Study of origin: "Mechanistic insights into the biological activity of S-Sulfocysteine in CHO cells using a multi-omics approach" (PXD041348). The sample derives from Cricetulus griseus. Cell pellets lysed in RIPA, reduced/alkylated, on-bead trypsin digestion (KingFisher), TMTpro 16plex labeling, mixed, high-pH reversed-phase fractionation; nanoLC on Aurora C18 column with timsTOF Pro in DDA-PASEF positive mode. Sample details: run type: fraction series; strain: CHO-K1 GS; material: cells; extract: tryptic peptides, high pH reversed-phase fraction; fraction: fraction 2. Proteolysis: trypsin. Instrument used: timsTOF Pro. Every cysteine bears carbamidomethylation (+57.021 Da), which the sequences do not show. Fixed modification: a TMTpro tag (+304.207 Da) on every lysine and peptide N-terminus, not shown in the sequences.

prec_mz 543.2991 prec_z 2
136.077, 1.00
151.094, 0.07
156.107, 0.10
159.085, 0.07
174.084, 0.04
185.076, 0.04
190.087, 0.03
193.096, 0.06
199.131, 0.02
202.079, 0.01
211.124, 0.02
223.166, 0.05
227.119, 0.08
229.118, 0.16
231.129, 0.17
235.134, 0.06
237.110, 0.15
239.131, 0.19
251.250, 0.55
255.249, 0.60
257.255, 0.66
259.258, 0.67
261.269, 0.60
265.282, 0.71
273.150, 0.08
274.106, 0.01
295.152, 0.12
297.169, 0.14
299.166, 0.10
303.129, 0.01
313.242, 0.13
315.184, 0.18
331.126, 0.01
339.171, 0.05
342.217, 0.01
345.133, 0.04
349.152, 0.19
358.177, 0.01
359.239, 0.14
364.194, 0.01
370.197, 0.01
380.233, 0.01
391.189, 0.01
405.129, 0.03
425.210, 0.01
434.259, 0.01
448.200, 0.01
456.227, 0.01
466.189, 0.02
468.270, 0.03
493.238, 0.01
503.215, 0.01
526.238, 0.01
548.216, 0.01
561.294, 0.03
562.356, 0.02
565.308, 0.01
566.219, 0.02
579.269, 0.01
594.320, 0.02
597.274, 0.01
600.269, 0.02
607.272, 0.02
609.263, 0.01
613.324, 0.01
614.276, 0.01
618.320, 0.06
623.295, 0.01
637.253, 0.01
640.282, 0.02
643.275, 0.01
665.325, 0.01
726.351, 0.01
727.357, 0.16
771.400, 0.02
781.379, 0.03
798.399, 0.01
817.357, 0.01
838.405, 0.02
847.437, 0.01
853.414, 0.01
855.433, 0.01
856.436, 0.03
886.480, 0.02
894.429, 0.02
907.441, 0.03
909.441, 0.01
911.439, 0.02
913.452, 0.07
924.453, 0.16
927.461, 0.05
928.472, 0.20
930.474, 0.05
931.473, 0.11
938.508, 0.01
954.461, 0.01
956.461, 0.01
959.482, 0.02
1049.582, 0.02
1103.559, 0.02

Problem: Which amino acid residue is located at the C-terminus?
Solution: R = arginine.

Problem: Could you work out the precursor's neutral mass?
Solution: In daltons, 1084.584, from (m/z − 1.00728) × 2.

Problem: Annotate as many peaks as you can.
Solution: y(3) (359.239) | y(5) (561.294) | y(6) (618.320) | b(1) (468.270) | b(4) (727.357) | b(5) (798.399) | y(3)-NH3 (342.217) | b(3)-H2O (594.320) | Y immonium (136.077)

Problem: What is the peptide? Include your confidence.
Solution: {"YGSDALR": "good"}

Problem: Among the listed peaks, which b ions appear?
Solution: b1, b4 and b5.

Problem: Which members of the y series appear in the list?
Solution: y3, y5 and y6.

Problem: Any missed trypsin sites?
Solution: No site was missed.